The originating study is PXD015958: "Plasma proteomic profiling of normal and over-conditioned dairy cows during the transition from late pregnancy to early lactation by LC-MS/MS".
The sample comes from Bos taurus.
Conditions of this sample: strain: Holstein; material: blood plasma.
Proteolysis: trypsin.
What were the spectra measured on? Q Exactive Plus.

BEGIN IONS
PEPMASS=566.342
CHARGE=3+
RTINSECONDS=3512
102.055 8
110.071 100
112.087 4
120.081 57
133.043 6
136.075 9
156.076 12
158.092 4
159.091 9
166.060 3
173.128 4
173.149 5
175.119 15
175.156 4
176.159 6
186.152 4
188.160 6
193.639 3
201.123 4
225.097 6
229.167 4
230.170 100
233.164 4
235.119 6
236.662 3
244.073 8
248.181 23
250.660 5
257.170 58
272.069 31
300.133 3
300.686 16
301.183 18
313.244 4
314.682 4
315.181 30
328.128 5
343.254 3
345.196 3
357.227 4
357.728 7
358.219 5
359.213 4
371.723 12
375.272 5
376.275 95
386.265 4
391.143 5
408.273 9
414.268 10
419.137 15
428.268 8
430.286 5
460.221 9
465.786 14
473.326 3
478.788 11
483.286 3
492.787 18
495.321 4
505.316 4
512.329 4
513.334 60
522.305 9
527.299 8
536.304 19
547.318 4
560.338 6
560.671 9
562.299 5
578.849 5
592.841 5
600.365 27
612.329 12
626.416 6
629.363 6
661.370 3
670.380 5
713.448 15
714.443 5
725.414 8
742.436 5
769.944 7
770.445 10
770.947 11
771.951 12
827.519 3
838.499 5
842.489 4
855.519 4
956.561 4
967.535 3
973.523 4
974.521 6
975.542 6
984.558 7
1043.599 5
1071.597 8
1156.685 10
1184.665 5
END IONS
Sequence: [TMT6plex]-RNELLESLHK[TMT6plex]
Confidence: 99%
Mods: a TMT 6/10/11-plex tag on the N-terminus and a TMT 6/10/11-plex tag on K10
Calculated mass: 1696.0037 Da
Intensity explained: 57%
Backbone bonds with an ion: 9 of 9
Species: Bos taurus
Neutral mass: 1696.004 Da
Order not shown by the fragments: none
Ion assignments:
ion	m/z
immonium E	102.055
immonium H	110.071
immonium R-NH3	112.087
int. SL-CO	173.128
b1^2	193.639
int. SL	201.123
whole tag	230.170
b2^2	250.660
y2^2	257.170
b3^2	315.181
y4^2	357.227
b4^2	371.723
y1	376.275
b1	386.265
b5^2	428.268
b2-NH3	483.286
b6^2	492.787
y2-H2O	495.321
y2	513.334
b7-H2O^2	527.299
b7^2	536.304
prec-H2O^3	560.338
prec-NH3^3	560.671
b8^2	592.841
b3-NH3	612.329
y3	626.416
b3	629.363
b9^2	661.370
y4	713.448
a4	714.443
b4-NH3	725.414
b4	742.436
b5-NH3	838.499
y5	842.489
b5	855.519
b6-NH3	967.535
b6	984.558
a7	1043.599
b7	1071.597
a8	1156.685
b8	1184.665